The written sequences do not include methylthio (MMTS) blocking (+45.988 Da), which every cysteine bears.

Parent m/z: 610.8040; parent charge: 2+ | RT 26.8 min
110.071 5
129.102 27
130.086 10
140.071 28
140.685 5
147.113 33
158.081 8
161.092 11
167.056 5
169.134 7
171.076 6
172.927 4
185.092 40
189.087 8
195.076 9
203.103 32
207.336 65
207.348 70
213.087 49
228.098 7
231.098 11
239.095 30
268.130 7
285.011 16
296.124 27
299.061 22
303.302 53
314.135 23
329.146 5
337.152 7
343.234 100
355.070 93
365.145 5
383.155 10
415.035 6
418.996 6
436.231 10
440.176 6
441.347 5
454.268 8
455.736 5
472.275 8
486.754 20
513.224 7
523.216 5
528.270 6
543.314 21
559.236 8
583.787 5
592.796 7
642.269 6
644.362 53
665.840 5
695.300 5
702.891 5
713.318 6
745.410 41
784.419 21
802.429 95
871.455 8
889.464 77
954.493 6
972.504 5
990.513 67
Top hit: ETTSGTTAEPVK
ID confidence: very high, 99%
Mods: none | Molecular formula: C50H85N13O22 | Calculated monoisotopic mass: 1219.5932 Da | Matched intensity: 55% | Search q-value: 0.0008 | Protein: Cyclin-dependent kinase 12 (Cdk12, Q14AX6) | Residues: 1065-1076 | Protein's organism: Mus musculus | Residues the ladder does not order: E1-T2, P10-V11
What each peak is: {"147.11": "y1", "343.23": "y3", "472.28": "y4", "543.31": "y5", "644.36": "y6", "745.41": "y7", "802.43": "y8", "889.46": "y9", "990.51": "y10", "231.10": "b2", "129.10": "y1-H2O", "130.09": "y1-NH3", "454.27": "y4-H2O", "784.42": "y8-H2O", "871.46": "y9-H2O", "436.23": "y9-H2O 2+", "972.50": "y10-H2O", "486.75": "y10-H2O 2+", "213.09": "b2-H2O", "314.14": "b3-H2O", "559.24": "b6-H2O", "203.10": "a2", "161.09": "int TS-CO", "171.08": "int TS-H2O", "189.09": "int TS"}

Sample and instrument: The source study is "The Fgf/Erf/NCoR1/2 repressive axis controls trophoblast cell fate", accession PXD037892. The biological source of the sample is Mus musculus. Recorded for this sample: strain: TSGFP trophoblast stem cell line; material: trophoblast stem cells; genotype: Tbl1x-3xFlag overexpression; treatment: PD0325901; dose: 3 µM; extract: anti-FLAG co-immunoprecipitation of nuclear extract, on-bead digest; method: Q Exactive HF. Proteolysis: trypsin. MS2 fragmentation method: HCD.